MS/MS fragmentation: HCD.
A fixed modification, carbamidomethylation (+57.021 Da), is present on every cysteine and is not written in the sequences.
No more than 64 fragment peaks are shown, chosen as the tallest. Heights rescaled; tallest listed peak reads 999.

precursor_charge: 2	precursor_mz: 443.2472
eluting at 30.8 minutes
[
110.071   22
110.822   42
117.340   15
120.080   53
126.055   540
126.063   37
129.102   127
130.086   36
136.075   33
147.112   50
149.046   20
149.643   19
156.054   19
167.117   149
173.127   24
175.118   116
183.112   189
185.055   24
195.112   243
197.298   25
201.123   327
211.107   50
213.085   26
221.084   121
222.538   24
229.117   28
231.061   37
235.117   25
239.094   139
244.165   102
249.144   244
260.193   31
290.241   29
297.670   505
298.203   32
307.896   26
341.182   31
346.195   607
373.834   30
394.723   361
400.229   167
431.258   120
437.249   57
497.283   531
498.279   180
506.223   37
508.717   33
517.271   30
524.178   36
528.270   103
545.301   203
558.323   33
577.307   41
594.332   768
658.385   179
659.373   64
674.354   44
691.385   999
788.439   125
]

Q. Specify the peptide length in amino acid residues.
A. The peptide has 8 residues.

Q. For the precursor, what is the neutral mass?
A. Applying (m/z − 1.00728) × 2 yields 884.480 Da.

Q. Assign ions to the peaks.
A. 175.118 [y1 +R], 400.229 [y3 +QP], 497.283 [y4 +P], 249.144 [y4^2+], 594.332 [y5 +P], 297.670 [y5^2+], 691.385 [y6 +P], 346.195 [y6^2+], 788.439 [y7 +P], 394.723 [y7^2+], 195.112 [b2 +PP], 577.307 [y5-NH3], 674.354 [y6-NH3], 167.117 [a2], 517.271 [int(PPPPQ)]

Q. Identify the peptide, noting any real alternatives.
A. PPPPPQPR
Estimated probability: 0.99
Other candidates: none close

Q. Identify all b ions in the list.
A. b2.